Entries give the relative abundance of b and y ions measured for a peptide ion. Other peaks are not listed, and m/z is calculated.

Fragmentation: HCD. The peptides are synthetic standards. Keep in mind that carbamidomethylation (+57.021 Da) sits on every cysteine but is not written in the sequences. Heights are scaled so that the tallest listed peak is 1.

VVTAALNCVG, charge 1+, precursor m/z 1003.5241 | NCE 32
mass=199.1441, h=0.210, id=b(2) | mass=300.1918, h=0.270, id=b(3) | mass=335.1384, h=0.230, id=y(3) | mass=371.2289, h=0.350, id=b(4)
mass=442.2660, h=1.000, id=b(5) | mass=449.1813, h=0.100, id=y(4) | mass=555.3501, h=0.390, id=b(6) | mass=562.2654, h=0.060, id=y(5)
mass=633.3025, h=0.030, id=y(6) | mass=669.3930, h=0.170, id=b(7) | mass=829.4236, h=0.350, id=b(8)

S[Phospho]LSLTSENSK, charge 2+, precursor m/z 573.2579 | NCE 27
mass=147.1128, h=0.070, id=y(1) | mass=234.1448, h=0.070, id=y(2) | mass=281.0897, h=0.180, id=b(2) | mass=348.1878, h=0.070, id=y(3)
mass=368.1217, h=0.150, id=b(3) | mass=477.2303, h=0.060, id=y(4) | mass=481.2058, h=0.010, id=b(4) | mass=564.2624, h=0.400, id=y(5)
mass=582.2535, h=0.020, id=b(5) | mass=665.3101, h=1.000, id=y(6) | mass=778.3941, h=0.370, id=y(7) | mass=865.4261, h=0.530, id=y(8)

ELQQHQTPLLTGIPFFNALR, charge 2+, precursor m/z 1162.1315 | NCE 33
mass=175.1190, h=0.167, id=y(1) | mass=288.2030, h=0.033, id=y(2) | mass=359.2401, h=0.033, id=y(3) | mass=371.1925, h=0.117, id=b(3)
mass=473.2831, h=0.067, id=y(4) | mass=499.2511, h=0.033, id=b(4) | mass=636.3100, h=0.383, id=b(5) | mass=764.3686, h=0.467, id=b(6)
mass=767.4199, h=0.033, id=y(6) | mass=864.4727, h=1.000, id=y(7) | mass=865.4163, h=0.533, id=b(7) | mass=913.0096, h=0.217, id=y(16)++
mass=977.0389, h=0.033, id=y(17)++ | mass=977.5567, h=0.067, id=y(8) | mass=1034.5781, h=0.267, id=y(9) | mass=1041.0681, h=0.033, id=y(18)++
mass=1075.5531, h=0.100, id=b(9) | mass=1097.6102, h=0.033, id=y(19)++ | mass=1135.6259, h=0.400, id=y(10) | mass=1188.6372, h=0.083, id=b(10)
mass=1248.7100, h=0.150, id=y(11) | mass=1346.7063, h=0.033, id=b(12) | mass=1361.7939, h=0.067, id=y(12) | mass=1458.8468, h=0.917, id=y(13)
mass=1559.8944, h=0.350, id=y(14) | mass=1687.9530, h=0.133, id=y(15)

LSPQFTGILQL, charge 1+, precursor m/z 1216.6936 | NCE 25
mass=260.1605, h=0.050, id=y(2) | mass=373.2445, h=0.050, id=y(3) | mass=426.2347, h=0.030, id=b(4) | mass=543.3501, h=0.040, id=y(5)
mass=573.3031, h=0.100, id=b(5) | mass=674.3508, h=0.200, id=b(6) | mass=731.3723, h=0.290, id=b(7) | mass=791.4662, h=0.130, id=y(7)
mass=844.4564, h=0.980, id=b(8) | mass=919.5247, h=0.010, id=y(8) | mass=957.5404, h=0.580, id=b(9) | mass=1016.5775, h=1.000, id=y(9)
mass=1085.5990, h=0.370, id=b(10) | mass=1103.6095, h=0.030, id=y(10)

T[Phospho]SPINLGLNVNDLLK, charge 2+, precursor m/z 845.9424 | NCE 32
mass=147.1128, h=0.170, id=y(1) | mass=260.1969, h=0.170, id=y(2) | mass=373.2809, h=0.110, id=y(3) | mass=488.3079, h=0.080, id=y(4)
mass=602.3508, h=0.150, id=y(5) | mass=701.4192, h=0.060, id=y(6) | mass=711.9194, h=0.310, id=y(13)++ | mass=755.4354, h=0.050, id=y(14)++
mass=815.4622, h=0.250, id=y(7) | mass=928.5462, h=0.230, id=y(8) | mass=985.5677, h=1.000, id=y(9) | mass=1098.6517, h=0.340, id=y(10)
mass=1212.6947, h=0.520, id=y(11) | mass=1325.7787, h=0.390, id=y(12) | mass=1422.8315, h=0.040, id=y(13)

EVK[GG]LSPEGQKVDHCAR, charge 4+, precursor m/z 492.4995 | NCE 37
mass=175.1190, h=0.230, id=y(1) | mass=229.1183, h=0.050, id=b(2) | mass=246.1561, h=0.120, id=y(2) | mass=272.1265, h=0.150, id=y(4)++
mass=329.6399, h=0.040, id=y(5)++ | mass=357.5102, h=0.030, id=y(9)+++ | mass=379.1741, h=0.070, id=y(6)++ | mass=406.1867, h=0.350, id=y(3)
mass=432.8753, h=0.250, id=y(11)+++ | mass=443.2216, h=0.200, id=y(7)++ | mass=461.8860, h=0.040, id=y(12)+++ | mass=471.2562, h=0.120, id=b(3)
mass=507.2509, h=0.040, id=y(8)++ | mass=535.7617, h=0.640, id=y(9)++ | mass=543.2456, h=1.000, id=y(4) | mass=600.2830, h=0.400, id=y(10)++
mass=648.8093, h=0.620, id=y(11)++ | mass=658.2726, h=0.810, id=y(5) | mass=671.3723, h=0.020, id=b(5) | mass=692.3253, h=0.240, id=y(12)++
mass=748.8674, h=0.060, id=y(13)++ | mass=757.3410, h=0.720, id=y(6) | mass=885.4360, h=0.340, id=y(7) | mass=1013.4945, h=0.030, id=y(8)
mass=1070.5160, h=0.160, id=y(9) | mass=1199.5586, h=0.070, id=y(10)

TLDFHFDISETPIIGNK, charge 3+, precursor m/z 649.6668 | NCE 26
mass=147.1128, h=0.030, id=y(1) | mass=215.1390, h=0.250, id=b(2) | mass=261.1557, h=0.020, id=y(2) | mass=318.1772, h=0.200, id=y(3)
mass=321.2027, h=0.490, id=y(6)++ | mass=330.1660, h=0.050, id=b(3) | mass=371.7265, h=0.130, id=y(7)++ | mass=431.2613, h=0.230, id=y(4)
mass=438.6980, h=0.050, id=b(7)++ | mass=538.7560, h=0.030, id=b(9)++ | mass=544.3453, h=0.110, id=y(5) | mass=603.2773, h=0.040, id=b(10)++
mass=614.2933, h=0.040, id=b(5) | mass=641.3981, h=1.000, id=y(6) | mass=653.8011, h=0.070, id=b(11)++ | mass=735.8830, h=0.060, id=y(13)++
mass=742.4457, h=0.290, id=y(7) | mass=758.8696, h=0.020, id=b(13)++ | mass=761.3617, h=0.040, id=b(6) | mass=809.4172, h=0.060, id=y(14)++
mass=866.9307, h=0.470, id=y(15)++ | mass=871.4883, h=0.160, id=y(8) | mass=876.3887, h=0.280, id=b(7) | mass=923.4727, h=0.050, id=y(16)++
mass=958.5204, h=0.190, id=y(9) | mass=989.4727, h=0.210, id=b(8) | mass=1071.6045, h=0.020, id=y(10) | mass=1076.5048, h=0.100, id=b(9)
mass=1186.6313, h=0.030, id=y(11) | mass=1205.5474, h=0.150, id=b(10) | mass=1306.5950, h=0.100, id=b(11)

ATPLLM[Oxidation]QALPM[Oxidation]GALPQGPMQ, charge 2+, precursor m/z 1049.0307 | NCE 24
mass=147.0764, h=0.030, id=y(1) | mass=375.1697, h=0.100, id=y(3) | mass=432.1911, h=0.180, id=y(4) | mass=496.3130, h=0.020, id=b(5)
mass=560.2497, h=0.020, id=y(5) | mass=643.3484, h=0.030, id=b(6) | mass=657.3025, h=1.000, id=y(6) | mass=770.3865, h=0.110, id=y(7)
mass=771.4069, h=0.050, id=b(7) | mass=842.4440, h=0.120, id=b(8) | mass=898.4451, h=0.030, id=y(9) | mass=955.5281, h=0.500, id=b(9)
mass=1142.5333, h=0.700, id=y(11) | mass=1199.6163, h=0.020, id=b(11) | mass=1255.6173, h=0.070, id=y(12) | mass=1256.6377, h=0.030, id=b(12)
mass=1326.6544, h=0.010, id=y(13) | mass=1327.6748, h=0.070, id=b(13) | mass=1440.7589, h=0.320, id=b(14) | mass=1454.7130, h=0.020, id=y(14)
mass=1665.8702, h=0.040, id=b(16) | mass=1722.8917, h=0.040, id=b(17)

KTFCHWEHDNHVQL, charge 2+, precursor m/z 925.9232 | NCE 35
mass=132.1019, h=0.030, id=y(1) | mass=230.1499, h=0.070, id=b(2) | mass=260.1605, h=0.130, id=y(2) | mass=377.2183, h=0.040, id=b(3)
mass=496.2878, h=0.190, id=y(4) | mass=537.2490, h=0.090, id=b(4) | mass=563.7480, h=0.050, id=b(8)++ | mass=610.3307, h=0.120, id=y(5)
mass=621.2615, h=0.100, id=b(9)++ | mass=674.3079, h=0.320, id=b(5) | mass=678.2830, h=0.370, id=b(10)++ | mass=737.8177, h=0.290, id=y(11)++
mass=746.8124, h=1.000, id=b(11)++ | mass=796.3466, h=0.420, id=b(12)++ | mass=811.3519, h=0.080, id=y(12)++ | mass=860.3872, h=0.440, id=b(6)
mass=862.4166, h=0.330, id=y(7) | mass=989.4298, h=0.220, id=b(7) | mass=991.4592, h=0.070, id=y(8) | mass=1126.4888, h=0.160, id=b(8)
mass=1177.5385, h=0.130, id=y(9) | mass=1241.5156, h=0.240, id=b(9) | mass=1355.5586, h=0.150, id=b(10)

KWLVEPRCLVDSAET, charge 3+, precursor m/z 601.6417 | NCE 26
mass=120.0655, h=0.680, id=y(1) | mass=249.1081, h=0.080, id=y(2) | mass=315.1815, h=0.030, id=b(2) | mass=428.2656, h=0.040, id=b(3)
mass=527.3340, h=0.030, id=b(4) | mass=591.8262, h=0.090, id=b(9)++ | mass=641.3605, h=0.190, id=b(10)++ | mass=656.3766, h=0.090, id=b(5)
mass=698.8739, h=0.250, id=b(11)++ | mass=742.3900, h=0.430, id=b(12)++ | mass=777.9085, h=0.900, id=b(13)++ | mass=842.4298, h=1.000, id=b(14)++

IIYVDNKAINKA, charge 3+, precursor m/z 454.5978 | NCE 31
mass=218.1499, h=0.210, id=y(2) | mass=227.1754, h=0.350, id=b(2) | mass=332.1928, h=0.200, id=y(3) | mass=379.7296, h=0.170, id=y(7)++
mass=390.2387, h=0.020, id=b(3) | mass=437.2431, h=0.210, id=y(8)++ | mass=445.2769, h=0.100, id=y(4) | mass=486.7773, h=0.330, id=y(9)++
mass=516.3140, h=0.210, id=y(5) | mass=568.3090, h=1.000, id=y(10)++ | mass=624.8510, h=0.230, id=y(11)++ | mass=644.4090, h=0.070, id=y(6)
mass=758.4519, h=0.150, id=y(7) | mass=873.4789, h=0.520, id=y(8) | mass=917.5091, h=0.020, id=b(8) | mass=972.5472, h=0.170, id=y(9)
mass=1135.6106, h=0.030, id=y(10)

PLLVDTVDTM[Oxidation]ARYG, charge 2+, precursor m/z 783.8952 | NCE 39
mass=211.1441, h=1.000, id=b(2) | mass=239.1026, h=0.020, id=y(2) | mass=324.2282, h=0.290, id=b(3) | mass=395.2037, h=0.060, id=y(3)
mass=423.2966, h=0.030, id=b(4) | mass=466.2408, h=0.060, id=y(4) | mass=538.3235, h=0.020, id=b(5) | mass=714.3239, h=0.060, id=y(6)
mass=829.3509, h=0.040, id=y(7) | mass=928.4193, h=0.020, id=y(8) | mass=1029.4669, h=0.030, id=y(9) | mass=1144.4939, h=0.040, id=y(10)
mass=1243.5624, h=0.020, id=y(11) | mass=1356.6464, h=0.010, id=y(12)

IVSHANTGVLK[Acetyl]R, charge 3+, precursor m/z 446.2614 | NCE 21
mass=175.1190, h=0.040, id=y(1) | mass=213.1598, h=0.120, id=b(2) | mass=229.6579, h=0.240, id=y(3)++ | mass=279.1921, h=0.080, id=y(4)++
mass=307.7029, h=0.020, id=y(5)++ | mass=311.6690, h=0.050, id=b(6)++ | mass=345.2245, h=0.260, id=y(2) | mass=358.2267, h=0.030, id=y(6)++
mass=362.1928, h=0.080, id=b(7)++ | mass=390.7036, h=0.160, id=b(8)++ | mass=437.2507, h=0.010, id=b(4) | mass=458.3085, h=1.000, id=y(3)
mass=519.2961, h=0.040, id=y(9)++ | mass=557.3770, h=0.260, id=y(4) | mass=562.8122, h=0.750, id=y(10)++ | mass=612.3464, h=0.560, id=y(11)++
mass=614.3984, h=0.200, id=y(5) | mass=622.3307, h=0.050, id=b(6) | mass=715.4461, h=0.050, id=y(6) | mass=723.3784, h=0.040, id=b(7)
mass=780.3999, h=0.420, id=b(8) | mass=829.4890, h=0.030, id=y(7) | mass=879.4683, h=0.170, id=b(9) | mass=900.5261, h=0.060, id=y(8)